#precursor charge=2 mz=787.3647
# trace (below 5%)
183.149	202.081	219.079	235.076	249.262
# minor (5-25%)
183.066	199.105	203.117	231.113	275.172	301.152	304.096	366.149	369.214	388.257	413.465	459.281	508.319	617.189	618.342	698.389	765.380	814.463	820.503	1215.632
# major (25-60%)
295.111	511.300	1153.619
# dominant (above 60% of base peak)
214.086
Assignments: y2 +QK (275.17); y3 +L (388.26); y5 +TE (618.34); y6 +M[+15.9949] (765.38); b2 +FM[+15.9949] (295.11); b3 +A (366.15); y7-CH4SO (814.46); b2-CH4SO (231.11)
Sequence: FM[+15.9949]ATNDLM[+15.9949]TELQK
Match confidence: 99%
Calculated monoisotopic mass: 1572.7164 Da; Share of listed intensity explained: 23%; Bond coverage: 6 of 12; Source protein: Cullin-associated NEDD8-dissociated protein 1 (CAND1, Q86VP6); Protein positions: 24-36; Taxon: Homo sapiens; Precursor neutral mass: 1572.715 Da; Order not shown by the fragments: F1-M2, T4-L7, T9-E10, Q12-K13

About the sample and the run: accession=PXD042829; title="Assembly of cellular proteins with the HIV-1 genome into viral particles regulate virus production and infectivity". The sample is from Homo sapiens. Proteins were proteolysed with trypsin. Note that the instrument was Q Exactive. These are deconvoluted peaks, so an ion of higher charge, the precursor included, can appear at its 1+ m/z.